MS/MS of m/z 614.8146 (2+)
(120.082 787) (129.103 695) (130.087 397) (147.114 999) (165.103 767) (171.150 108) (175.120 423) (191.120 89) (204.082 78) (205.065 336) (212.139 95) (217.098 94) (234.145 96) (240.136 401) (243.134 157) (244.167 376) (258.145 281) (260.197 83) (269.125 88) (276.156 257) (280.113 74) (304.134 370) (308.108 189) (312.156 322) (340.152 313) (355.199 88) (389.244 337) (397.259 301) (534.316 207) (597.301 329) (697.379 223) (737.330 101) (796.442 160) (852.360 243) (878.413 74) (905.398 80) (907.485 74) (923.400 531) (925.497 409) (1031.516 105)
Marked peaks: 147.11 y1; 260.20 y2; 397.26 y3; 534.32 y4; 697.38 y5; 796.44 y6; 925.50 y7; 205.07 b2; 304.13 b3; 129.10 y1-H2O; 130.09 y1-NH3; 907.49 y7-H2O; 240.14 b3-CH4SO
Proposed sequence: M[Oxidation]GVEVYHHLK (prob. 99%)
Molecular formula: C55H85N15O15S; Precursor error: +6.2 ppm; Share of listed intensity explained: 42%; Bond coverage: 8 of 9; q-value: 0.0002; Precursor neutral mass: 1227.615 Da

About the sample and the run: Species: Arabidopsis thaliana. Sample conditions: strain: Col-0; genotype: wild type; material: seedlings (cotyledons); treatment: none (no lincomycin); time: 6 days after sowing; extract: soluble protein fraction. The enzyme used for digestion was trypsin. Data were collected on Q Exactive.